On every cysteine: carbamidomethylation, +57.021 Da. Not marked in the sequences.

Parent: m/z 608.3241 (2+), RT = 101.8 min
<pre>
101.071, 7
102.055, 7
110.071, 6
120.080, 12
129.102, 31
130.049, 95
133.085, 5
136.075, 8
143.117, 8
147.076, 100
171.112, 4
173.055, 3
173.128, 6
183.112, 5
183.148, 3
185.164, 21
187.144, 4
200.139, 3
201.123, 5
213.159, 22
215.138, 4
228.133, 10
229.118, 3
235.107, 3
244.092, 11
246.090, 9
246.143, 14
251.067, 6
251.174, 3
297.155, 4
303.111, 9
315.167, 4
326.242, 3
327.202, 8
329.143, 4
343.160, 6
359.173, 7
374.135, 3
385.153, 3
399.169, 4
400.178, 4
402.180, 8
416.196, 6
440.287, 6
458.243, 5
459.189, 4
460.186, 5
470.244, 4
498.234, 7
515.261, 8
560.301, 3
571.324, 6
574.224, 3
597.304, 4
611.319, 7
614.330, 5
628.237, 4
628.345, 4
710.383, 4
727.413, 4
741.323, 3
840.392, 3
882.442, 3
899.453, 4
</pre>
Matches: {"IVINMGVGDAVQ": "99%"}
PTMs: none
Molecular formula: C52H90N14O17S
Error: +0.6 ppm
Explained intensity: 68%
Bonds covered: 9 of 11
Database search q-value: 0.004
Protein: Large ribosomal subunit protein uL5 (rplE, P12877)
Precursor neutral mass: 1214.634 Da
Termini: one end was not made by the enzyme
Stretches of unproven order: I1-V2, G8-D9
Identified fragments: 101.071 (immonium Q) | 130.049 (y1-NH3) | 143.117 (internal AV-CO) | 147.076 (y1) | 171.112 (internal AV) | 173.055 (internal GD) | 185.164 (a2) | 213.159 (b2) | 228.133 (y2-H2O) | 229.118 (y2-NH3) | 244.092 (internal GDA) | 246.090 (internal NM) | 246.143 (y2) | 303.111 (internal NMG) | 326.242 (b3) | 327.202 (internal VIN) | 329.143 (internal GVGD) | 343.160 (internal VGDA) | 359.173 (internal INM) | 402.180 (internal NMGV) | 416.196 (internal INMG) | 440.287 (b4) | 458.243 (internal VINM) | 571.324 (b5) | 611.319 (b6-NH3) | 628.345 (b6) | 710.383 (b7-NH3) | 727.413 (b7) | 882.442 (b9-NH3) | 899.453 (b9)

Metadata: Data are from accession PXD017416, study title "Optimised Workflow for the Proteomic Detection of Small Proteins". In terms of species, the sample is from Bacillus subtilis subsp. subtilis str. 168. Sample details: strain: 168 trp+; material: cells (intracellular proteins); extract: Lys-C digest; method: Q Exactive, HCD. The data were collected using HCD fragmentation.